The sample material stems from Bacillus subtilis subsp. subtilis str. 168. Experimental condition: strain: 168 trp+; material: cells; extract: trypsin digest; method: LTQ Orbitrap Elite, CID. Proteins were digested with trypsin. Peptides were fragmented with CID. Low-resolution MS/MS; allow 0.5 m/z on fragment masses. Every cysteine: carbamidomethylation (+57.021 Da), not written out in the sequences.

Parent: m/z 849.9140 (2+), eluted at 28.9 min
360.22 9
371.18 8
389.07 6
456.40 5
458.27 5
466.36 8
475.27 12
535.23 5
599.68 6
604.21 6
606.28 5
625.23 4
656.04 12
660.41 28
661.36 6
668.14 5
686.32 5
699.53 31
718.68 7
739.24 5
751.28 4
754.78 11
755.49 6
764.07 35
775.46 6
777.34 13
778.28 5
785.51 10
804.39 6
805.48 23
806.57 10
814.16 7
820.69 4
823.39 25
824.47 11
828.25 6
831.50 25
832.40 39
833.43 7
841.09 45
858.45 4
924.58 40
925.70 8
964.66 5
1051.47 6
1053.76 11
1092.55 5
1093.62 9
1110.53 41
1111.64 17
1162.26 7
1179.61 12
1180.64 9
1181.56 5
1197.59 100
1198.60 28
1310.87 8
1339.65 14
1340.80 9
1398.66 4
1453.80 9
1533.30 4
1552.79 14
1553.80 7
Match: ATESISGETYGKDNVK, probability 0.99
Elemental formula: C71H115N19O29; Intensity explained: 70%; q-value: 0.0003; Measured neutral mass: 1697.813 Da
Peaks accounted for:
| m/z | ion |
|---|---|
| 360.22 | y3 |
| 371.18 | b4-H2O |
| 389.07 | b4 |
| 458.27 | y4-NH3 |
| 475.27 | y4 |
| 656.04 | y12^2 |
| 660.41 | y6 |
| 661.36 | y6 iso1 |
| 699.53 | y13^2 |
| 764.07 | y14^2 |
| 775.46 | b8 |
| 805.48 | y7-H2O or y15-H2O^2 |
| 823.39 | y7 |
| 824.47 | y7 iso1 |
| 841.09 | parent-H2O^2 |
| 858.45 | b9-H2O |
| 924.58 | y8 |
| 925.70 | y8 iso1 |
| 1053.76 | y9 |
| 1092.55 | y10-H2O |
| 1093.62 | y10-NH3 |
| 1110.53 | y10 |
| 1111.64 | y10 iso1 |
| 1179.61 | y11-H2O |
| 1197.59 | y11 |
| 1198.60 | y11 iso1 |
| 1310.87 | y12 |
| 1339.65 | b13 |
| 1340.80 | b13 iso1 |
| 1453.80 | b14 |
| 1552.79 | b15 |
| 1553.80 | b15 iso1 |